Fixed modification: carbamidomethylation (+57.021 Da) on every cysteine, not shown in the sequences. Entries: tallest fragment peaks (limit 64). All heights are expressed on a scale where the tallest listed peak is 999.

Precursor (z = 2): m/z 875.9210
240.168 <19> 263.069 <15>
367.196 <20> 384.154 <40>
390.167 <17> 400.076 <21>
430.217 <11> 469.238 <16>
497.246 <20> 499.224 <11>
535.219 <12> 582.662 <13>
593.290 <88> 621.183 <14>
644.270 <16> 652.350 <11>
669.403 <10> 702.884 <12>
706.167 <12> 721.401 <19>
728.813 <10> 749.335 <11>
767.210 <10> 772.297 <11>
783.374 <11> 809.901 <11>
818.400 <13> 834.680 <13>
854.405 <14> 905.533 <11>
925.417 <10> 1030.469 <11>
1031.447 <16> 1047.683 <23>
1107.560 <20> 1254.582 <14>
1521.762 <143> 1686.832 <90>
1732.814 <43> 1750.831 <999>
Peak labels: 367.196 y3 +YGK, 593.290 y5 +PE, 721.401 y6 +K, 1107.560 y10, 1254.582 y11 +M(ox), 1521.762 y14 +PGI, 818.400 y15^2+ +N, 384.154 b4, 644.270 b6 +IM(ox), 1030.469 b10, 809.901 y15-NH3^2+, 1750.831 precursor, 390.167 internal PEY
ID: DNPGIM(ox)TGEVKPEYGK
Estimated probability: 99%
PTMs: oxidation on M6; Elemental formula: C75H119N19O27S; Matched intensity: 75%; From protein: K(+)-insensitive pyrophosphate-energized proton pump (hppA, Q9A8J0); Species: Caulobacter vibrioides; Neutral mass: 1749.827 Da; Stretches of unproven order: P3-G4, T7-V10, P12-E13, Y14-K16

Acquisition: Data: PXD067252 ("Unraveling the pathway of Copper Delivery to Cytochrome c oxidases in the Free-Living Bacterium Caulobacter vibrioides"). The biological material was derived from Caulobacter vibrioides NA1000. Sample conditions: strain: NA1000; material: whole cells. Cleavage enzyme: trypsin. Acquisition was done on timsTOF Pro.